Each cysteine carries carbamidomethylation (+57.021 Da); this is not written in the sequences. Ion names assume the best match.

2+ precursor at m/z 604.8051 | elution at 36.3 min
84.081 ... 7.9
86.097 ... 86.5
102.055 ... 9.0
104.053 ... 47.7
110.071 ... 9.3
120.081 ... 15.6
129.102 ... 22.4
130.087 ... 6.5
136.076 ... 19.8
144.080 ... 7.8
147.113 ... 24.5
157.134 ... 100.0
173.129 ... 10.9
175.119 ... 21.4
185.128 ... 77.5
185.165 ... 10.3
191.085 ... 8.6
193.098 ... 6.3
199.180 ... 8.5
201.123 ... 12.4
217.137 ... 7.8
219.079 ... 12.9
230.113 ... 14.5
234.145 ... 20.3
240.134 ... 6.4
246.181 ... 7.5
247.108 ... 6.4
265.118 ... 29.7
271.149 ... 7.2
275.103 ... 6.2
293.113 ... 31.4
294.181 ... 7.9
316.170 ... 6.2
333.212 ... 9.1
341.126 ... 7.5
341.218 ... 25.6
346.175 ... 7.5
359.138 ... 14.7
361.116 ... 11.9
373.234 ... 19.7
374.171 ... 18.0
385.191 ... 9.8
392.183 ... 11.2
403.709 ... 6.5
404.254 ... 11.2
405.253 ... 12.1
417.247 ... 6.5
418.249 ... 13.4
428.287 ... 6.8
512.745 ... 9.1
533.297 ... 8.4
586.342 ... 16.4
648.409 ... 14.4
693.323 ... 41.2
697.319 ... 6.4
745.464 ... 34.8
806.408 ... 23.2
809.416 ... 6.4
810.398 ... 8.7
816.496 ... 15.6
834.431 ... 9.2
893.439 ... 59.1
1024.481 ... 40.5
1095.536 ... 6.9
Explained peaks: immonium K-17 84.081, immonium L/I 86.097, immonium E 102.055, immonium M 104.053, y1-18 129.102, y1-17 130.087, y1 147.113, a2 157.134, int(SI-28) 173.129, b2 185.128, int(MS-28) 191.085, int(SI) 201.123, int(MS) 219.079, y2 234.145, b3 316.170, y3 333.212, int(CEA) 361.116, b4-18 385.191, y7^2 403.709, y4 404.254, y9^2 512.745, y5 533.297, y6 693.323, y7 806.408, y8 893.439, y9 1024.481
Candidate sequences:
1. ALMSICEAVSK	0.99
Mods: only the fixed ones
Monoisotopic mass: 1207.5941 Da
Share of listed intensity explained: 58%
Bond coverage: 9 of 10
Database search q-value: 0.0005
From protein: C-type lectin domain-containing protein (PSYICH_LOCUS8948, A0A9P0CTI3)
Position in protein: 151-161
Neutral mass: 1207.596 Da
Residues whose order the peaks leave open: A1-L2

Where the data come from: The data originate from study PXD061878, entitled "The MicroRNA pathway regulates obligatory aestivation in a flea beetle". organism=Psylliodes chrysocephalus. Experimental condition: material: whole body, adult females (pool of 4). The enzyme used for digestion was trypsin. MS/MS on Q Exactive, fragmentation by HCD.